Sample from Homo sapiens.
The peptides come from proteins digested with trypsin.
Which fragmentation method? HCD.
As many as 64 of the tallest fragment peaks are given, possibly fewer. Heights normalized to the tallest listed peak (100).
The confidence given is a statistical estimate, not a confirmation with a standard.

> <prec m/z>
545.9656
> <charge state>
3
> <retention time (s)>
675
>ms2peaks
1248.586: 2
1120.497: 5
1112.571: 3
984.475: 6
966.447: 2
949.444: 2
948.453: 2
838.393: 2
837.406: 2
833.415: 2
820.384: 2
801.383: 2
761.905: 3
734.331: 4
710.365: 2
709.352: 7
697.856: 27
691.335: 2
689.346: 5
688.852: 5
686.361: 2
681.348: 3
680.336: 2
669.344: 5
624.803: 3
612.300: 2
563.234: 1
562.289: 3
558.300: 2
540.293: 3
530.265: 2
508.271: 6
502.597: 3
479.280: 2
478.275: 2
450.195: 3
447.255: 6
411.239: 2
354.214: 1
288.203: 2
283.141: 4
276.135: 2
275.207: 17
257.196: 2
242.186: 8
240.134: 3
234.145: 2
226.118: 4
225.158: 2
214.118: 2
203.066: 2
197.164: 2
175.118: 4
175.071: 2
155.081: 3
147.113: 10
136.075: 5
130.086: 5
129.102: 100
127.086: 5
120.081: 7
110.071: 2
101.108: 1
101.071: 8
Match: LKGPQKFQFDGDKK
Reliability: very high
Runners-up: nothing close
Monoisotopic mass: 1634.8780 Da
Precursor error: -1.9 ppm
Explained intensity: 74%
Bond coverage: 10 of 13
Source protein: 6-phosphogluconate dehydrogenase, decarboxylating (PGD, P52209)
Protein positions: 304-317
Organism: Homo sapiens
Precursor neutral mass: 1634.875 Da
Stretches of unproven order: P4-Q5, F9-D10, G11-D12
Ions assigned: y1-H2O+ = 129.102 | y12++ = 697.856 | y2+ = 275.207 | y1+ = 147.113 | b2+ = 242.186 | Imm-Q = 101.071 | Imm-F = 120.081 | y6+ = 709.352 | y8+ = 984.475 | y13+++ = 508.271 | y4+ = 447.255 | y12-NH3++ = 689.346 | y11++ = 669.344 | y1-NH3+ = 130.086 | y12-H2O++ = 688.852 | int GPQ = 283.141 | b12++ = 681.348 | y9+ = 1112.571 | y13++ = 761.905 | precursor-NH3+++ = 540.293 | y2-H2O+ = 257.196 | b2-NH3+ = 225.158 | y10-NH3++ = 612.300 | y7-NH3+ = 820.384 | y6-H2O+ = 691.335 | y7+ = 837.406 | int PQK = 354.214 | Imm-K = 101.108